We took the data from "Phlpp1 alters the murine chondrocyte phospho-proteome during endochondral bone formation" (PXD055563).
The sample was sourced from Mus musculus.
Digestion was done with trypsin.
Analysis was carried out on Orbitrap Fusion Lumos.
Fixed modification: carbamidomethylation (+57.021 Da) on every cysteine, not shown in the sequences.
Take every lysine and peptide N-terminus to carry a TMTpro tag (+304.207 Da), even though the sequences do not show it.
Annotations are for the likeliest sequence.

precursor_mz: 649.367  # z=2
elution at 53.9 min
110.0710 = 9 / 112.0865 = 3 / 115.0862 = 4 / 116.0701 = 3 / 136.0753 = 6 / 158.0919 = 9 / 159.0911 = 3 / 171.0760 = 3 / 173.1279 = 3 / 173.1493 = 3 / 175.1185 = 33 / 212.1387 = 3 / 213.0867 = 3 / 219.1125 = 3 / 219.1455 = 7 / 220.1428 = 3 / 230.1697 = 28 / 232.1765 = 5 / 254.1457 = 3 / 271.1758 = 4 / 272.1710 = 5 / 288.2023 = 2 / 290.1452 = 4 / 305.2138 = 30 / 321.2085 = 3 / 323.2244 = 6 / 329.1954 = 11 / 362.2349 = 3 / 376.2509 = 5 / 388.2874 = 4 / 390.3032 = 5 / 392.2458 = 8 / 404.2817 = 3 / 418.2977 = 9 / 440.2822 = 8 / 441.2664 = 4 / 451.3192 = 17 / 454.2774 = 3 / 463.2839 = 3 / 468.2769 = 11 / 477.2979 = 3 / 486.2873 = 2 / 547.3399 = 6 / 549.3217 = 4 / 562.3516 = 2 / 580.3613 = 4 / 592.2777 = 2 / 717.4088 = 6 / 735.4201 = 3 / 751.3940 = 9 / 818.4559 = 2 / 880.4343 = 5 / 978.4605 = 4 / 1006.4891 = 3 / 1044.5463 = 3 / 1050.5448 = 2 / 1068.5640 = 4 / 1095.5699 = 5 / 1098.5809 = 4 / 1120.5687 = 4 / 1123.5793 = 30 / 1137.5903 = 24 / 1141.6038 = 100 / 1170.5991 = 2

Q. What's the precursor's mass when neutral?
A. Take the m/z, subtract 1.00728, multiply what remains by 2, and you get 1296.719 Da.

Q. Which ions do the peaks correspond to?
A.
112.09: R-NH3 immonium
158.09: y1-NH3
175.12: y1
271.18: y2-NH3
288.20: y2
305.21: cleaved tag
390.30: a1
418.30: b1
547.34: b2
717.41: b4-H2O
735.42: b4
751.39: y7
818.46: b5-H2O
880.43: y8

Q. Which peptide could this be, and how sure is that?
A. {"LETSTSSLR": "confident"}

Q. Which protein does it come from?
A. Aftiphilin (Aftph, Q80WT5), residues 855 to 863.